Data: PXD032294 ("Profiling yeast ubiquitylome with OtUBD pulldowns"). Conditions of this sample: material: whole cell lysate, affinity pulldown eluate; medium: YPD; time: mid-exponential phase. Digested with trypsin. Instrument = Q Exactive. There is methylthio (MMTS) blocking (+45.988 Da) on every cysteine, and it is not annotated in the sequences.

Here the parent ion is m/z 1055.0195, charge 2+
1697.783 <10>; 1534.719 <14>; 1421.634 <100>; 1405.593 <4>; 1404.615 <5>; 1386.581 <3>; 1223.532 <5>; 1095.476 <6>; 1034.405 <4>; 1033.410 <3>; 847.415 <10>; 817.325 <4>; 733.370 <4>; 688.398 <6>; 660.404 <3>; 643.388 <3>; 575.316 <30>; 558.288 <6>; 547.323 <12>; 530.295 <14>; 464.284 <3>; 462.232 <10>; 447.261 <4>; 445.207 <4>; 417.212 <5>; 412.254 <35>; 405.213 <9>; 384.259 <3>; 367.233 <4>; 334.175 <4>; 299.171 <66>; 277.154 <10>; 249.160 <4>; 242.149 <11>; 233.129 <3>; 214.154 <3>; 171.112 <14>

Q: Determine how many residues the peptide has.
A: It contains 18 residues.

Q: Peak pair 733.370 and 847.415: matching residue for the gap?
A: A difference of 114.045 is observed; it matches asparagine (N), residue mass 114.043.

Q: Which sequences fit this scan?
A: GIQIYIPTQCVNQSELEK (0.99)

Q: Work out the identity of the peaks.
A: y6 (733.370) | y7 (847.415) | y9 (1095.476) | y10 (1223.532) | y12 (1421.634) | y13 (1534.719) | y14 (1697.783) | b2 (171.112) | b3 (299.171) | b4 (412.254) | b5 (575.316) | b6 (688.398) | y12-NH3 (1404.615) | b5-NH3 (558.288) | a4 (384.259) | a5 (547.323) | a6 (660.404) | internal IQ-CO (214.154) | internal IQ (242.149) | internal IY-CO (249.160) | internal IY (277.154) | internal QIY (405.213)

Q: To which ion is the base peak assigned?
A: m/z 1421.634: y12, the last 12 residues (PTQCVNQSELEK), charge 1+.

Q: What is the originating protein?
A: Hydroxymethylglutaryl-CoA synthase (ERG13, P54839), residues 53 to 70.

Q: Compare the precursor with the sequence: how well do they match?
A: Using the theoretical m/z of 1055.0214, one obtains an error of -1.8 ppm.